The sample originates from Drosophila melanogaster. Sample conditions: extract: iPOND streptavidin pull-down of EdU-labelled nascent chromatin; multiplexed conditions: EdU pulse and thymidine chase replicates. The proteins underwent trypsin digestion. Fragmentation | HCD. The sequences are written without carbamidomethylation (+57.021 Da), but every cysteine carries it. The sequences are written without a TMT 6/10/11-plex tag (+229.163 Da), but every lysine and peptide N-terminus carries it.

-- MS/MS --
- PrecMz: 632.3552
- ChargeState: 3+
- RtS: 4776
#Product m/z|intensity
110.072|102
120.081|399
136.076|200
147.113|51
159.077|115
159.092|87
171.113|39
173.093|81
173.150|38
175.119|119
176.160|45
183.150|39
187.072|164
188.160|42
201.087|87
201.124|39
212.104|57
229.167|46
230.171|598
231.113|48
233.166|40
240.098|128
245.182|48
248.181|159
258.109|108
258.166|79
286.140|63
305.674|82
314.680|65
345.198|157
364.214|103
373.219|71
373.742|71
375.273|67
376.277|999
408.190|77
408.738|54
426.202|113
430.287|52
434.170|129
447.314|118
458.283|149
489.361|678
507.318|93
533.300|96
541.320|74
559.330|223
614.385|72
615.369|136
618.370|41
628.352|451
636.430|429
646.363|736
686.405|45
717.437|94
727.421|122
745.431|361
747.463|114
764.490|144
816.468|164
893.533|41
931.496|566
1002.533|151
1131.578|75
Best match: DLTSVADAEQFLK
Conf.: 0.99
Formula: C79[13C]8H141N17[15N]2O27
Theoretical neutral mass: 1894.0453 Da
Share of listed intensity explained: 75%
Protein: Protein disulfide-isomerase (Pdi, P54399)
Position in protein: 139-151
Taxon: Drosophila melanogaster
Observed mass: 1894.044 Da
Fragment matches: [(120.081, "imm. F"), (159.077, "int(AD-CO)"), (171.113, "int(VA)"), (173.093, "int(AE-CO)"), (187.072, "int(AD)"), (201.087, "int(AE)"), (230.171, "intact tag"), (240.098, "int(EQ-H2O)"), (245.182, "y2++"), (258.109, "int(EQ)"), (286.140, "int(VAD)"), (345.198, "b1"), (376.277, "y1"), (430.287, "a2"), (458.283, "b2"), (489.361, "y2"), (541.320, "b3-H2O"), (559.330, "b3"), (618.370, "a4"), (628.352, "b4-H2O"), (636.430, "y3"), (646.363, "b4"), (717.437, "a5"), (727.421, "b5-H2O"), (745.431, "b5"), (747.463, "y4-NH3"), (764.490, "y4"), (816.468, "b6"), (893.533, "y5"), (931.496, "b7"), (1002.533, "b8"), (1131.578, "b9")]